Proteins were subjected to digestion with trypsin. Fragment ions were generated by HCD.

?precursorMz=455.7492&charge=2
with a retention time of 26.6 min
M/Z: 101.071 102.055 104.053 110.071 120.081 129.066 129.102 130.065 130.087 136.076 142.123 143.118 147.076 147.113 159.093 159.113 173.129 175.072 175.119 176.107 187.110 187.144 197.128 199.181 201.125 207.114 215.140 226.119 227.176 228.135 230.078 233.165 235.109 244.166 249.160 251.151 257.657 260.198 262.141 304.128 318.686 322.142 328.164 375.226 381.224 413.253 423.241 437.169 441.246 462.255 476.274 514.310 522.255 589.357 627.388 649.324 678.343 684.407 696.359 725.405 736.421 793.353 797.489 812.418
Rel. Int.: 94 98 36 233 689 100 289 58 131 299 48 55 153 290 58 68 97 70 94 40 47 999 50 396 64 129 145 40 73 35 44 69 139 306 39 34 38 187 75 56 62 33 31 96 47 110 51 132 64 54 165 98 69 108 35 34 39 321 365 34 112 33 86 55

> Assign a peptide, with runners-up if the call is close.
TISFSDIK, 0.99

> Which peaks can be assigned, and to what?
120.081	Imm-F
129.102	y(1)-H2O
130.087	y(1)-NH3
147.113	y(1)
187.144	a(2)
197.128	b(2)-H2O
215.140	b(2)
260.198	y(2)
304.128	SFS-H2O internal
322.142	SFS internal
375.226	y(3)
437.169	SFSD internal
462.255	y(4)
678.343	y(6)-H2O
696.359	y(6)